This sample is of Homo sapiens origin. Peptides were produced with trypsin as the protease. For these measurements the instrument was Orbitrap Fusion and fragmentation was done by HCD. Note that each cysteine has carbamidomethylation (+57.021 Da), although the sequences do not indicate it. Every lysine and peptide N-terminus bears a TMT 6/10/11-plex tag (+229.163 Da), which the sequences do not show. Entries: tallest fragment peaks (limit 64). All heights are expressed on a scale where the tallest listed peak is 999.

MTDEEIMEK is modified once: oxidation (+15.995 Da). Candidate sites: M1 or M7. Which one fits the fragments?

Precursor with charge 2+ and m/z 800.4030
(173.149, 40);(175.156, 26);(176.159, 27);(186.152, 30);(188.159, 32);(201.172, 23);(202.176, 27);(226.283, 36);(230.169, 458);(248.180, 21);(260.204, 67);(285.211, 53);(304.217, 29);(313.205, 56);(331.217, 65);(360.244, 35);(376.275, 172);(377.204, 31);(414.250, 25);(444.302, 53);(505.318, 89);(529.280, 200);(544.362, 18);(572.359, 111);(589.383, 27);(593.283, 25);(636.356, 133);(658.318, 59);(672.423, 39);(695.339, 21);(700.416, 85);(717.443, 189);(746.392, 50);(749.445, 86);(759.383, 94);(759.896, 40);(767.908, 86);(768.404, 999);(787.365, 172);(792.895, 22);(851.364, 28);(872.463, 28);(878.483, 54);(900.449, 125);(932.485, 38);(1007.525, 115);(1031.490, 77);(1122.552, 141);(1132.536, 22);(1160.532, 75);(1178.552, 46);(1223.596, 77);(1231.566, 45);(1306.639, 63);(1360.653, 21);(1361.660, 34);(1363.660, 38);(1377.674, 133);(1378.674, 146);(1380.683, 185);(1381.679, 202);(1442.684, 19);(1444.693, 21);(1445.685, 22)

Result: site M1, M(+15.99)TDEEIMEK. Take y3 at 636.356, y6 at 1007.525 and y7 at 1122.552: this evidence fits M1 and not M7.

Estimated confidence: 0.99
Identified fragments: 376.28 = y1 +K, 505.32 = y2 +E, 636.36 = y3 +M, 749.45 = y4 +I, 878.48 = y5 +E, 1007.53 = y6 +E, 1122.55 = y7 +D, 1223.60 = y8 +T, 377.20 = b1 +M(+15.99), 593.28 = b3 +TD, 851.36 = b5 +EE, 529.28 = b3-CH4SO, 658.32 = b4-CH4SO, 787.37 = b5-CH4SO, 900.45 = b6-CH4SO, 1031.49 = b7-CH4SO, 1160.53 = b8-CH4SO, 768.40 = prec-CH4SO++, 230.17 = intact tag